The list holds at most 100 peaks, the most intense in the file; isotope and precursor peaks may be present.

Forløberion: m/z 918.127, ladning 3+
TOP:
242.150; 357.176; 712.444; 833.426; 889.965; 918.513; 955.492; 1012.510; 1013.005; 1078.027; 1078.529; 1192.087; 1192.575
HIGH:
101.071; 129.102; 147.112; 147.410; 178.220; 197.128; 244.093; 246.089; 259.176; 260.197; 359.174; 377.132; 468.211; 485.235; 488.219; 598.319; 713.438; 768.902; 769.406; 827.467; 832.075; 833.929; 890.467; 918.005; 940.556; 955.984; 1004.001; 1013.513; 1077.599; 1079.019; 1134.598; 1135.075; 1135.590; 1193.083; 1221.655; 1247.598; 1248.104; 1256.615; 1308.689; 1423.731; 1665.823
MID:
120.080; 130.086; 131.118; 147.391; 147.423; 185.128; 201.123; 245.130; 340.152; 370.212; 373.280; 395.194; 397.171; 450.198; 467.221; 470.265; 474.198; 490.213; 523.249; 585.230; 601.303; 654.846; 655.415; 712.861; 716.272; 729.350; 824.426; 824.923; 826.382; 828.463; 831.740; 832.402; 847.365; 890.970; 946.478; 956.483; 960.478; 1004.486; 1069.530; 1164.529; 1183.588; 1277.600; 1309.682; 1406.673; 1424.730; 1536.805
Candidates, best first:
1. GALQDLMNMLELDSSGHLDGPGGAILK: 99%
Mods: none
Measured neutral mass: 2751.359 Da
Matched peaks:
- 101.071: a2
- 129.102: y1-H2O
- 130.086: y1-NH3
- 147.112: y1
- 185.128: int(AL)
- 242.150: b3
- 244.093: int(QD)
- 245.130: int(LM)
- 246.089: int(MN)
- 260.197: y2
- 357.176: int(LQD)
- 359.174: int(LMN)
- 370.212: b4
- 373.280: y3
- 377.132: int(MNM)
- 467.221: b5-H2O
- 468.211: b5-NH3
- 470.265: int(LQDL)
- 474.198: int(DLMN)
- 485.235: b5
- 488.219: int(QDLM)
- 490.213: int(LMNM)
- 598.319: b6
- 654.846: y14 2+
- 655.415: y7
- 712.444: y8
- 713.438: y8 13C
- 729.350: b7
- 768.902: y16 2+
- 769.406: y16 2+ 13C
- 824.426: y17-H2O 2+
- 824.923: y17-H2O 2+ 13C
- 826.382: b8-NH3
- 827.467: y9
- 828.463: y9 13C
- 833.426: y17 2+
- 833.929: y17 2+ 13C
- 889.965: y18 2+
- 890.467: y18 2+ 13C
- 890.970: y18 2+ 13C2
- 940.556: y10
- 946.478: y19-H2O 2+
- 955.492: y19 2+
- 955.984: y19 2+ 13C
- 956.483: y19 2+ 13C2
- 1004.001: y20-NH3 2+
- 1004.486: y20-NH3 2+ 13C
- 1012.510: y20 2+
- 1013.005: y20 2+ 13C
- 1013.513: y20 2+ 13C2
- 1069.530: b10-H2O
- 1077.599: y11
- 1078.027: y21 2+
- 1078.529: y21 2+ 13C
- 1079.019: y21 2+ 13C2
- 1183.588: y23-NH3 2+
- 1192.087: y23 2+
- 1192.575: y23 2+ 13C
- 1193.083: y23 2+ 13C2
- 1221.655: y13
- 1247.598: y24-NH3 2+
- 1248.104: y24-NH3 2+ 13C
- 1308.689: y14
- 1309.682: y14 13C
- 1406.673: y15-NH3
- 1423.731: y15
- 1424.730: y15 13C
- 1536.805: y16
- 1665.823: y17

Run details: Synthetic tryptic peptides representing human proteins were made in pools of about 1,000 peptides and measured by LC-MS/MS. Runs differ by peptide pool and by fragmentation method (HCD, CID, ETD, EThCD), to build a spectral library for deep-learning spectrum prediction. Conditions of this sample: run type: standard; material: synthetic tryptic peptide pool. Recorded with HCD fragmentation (instrument: Orbitrap Fusion ETD). Origin: chemical peptide synthesis.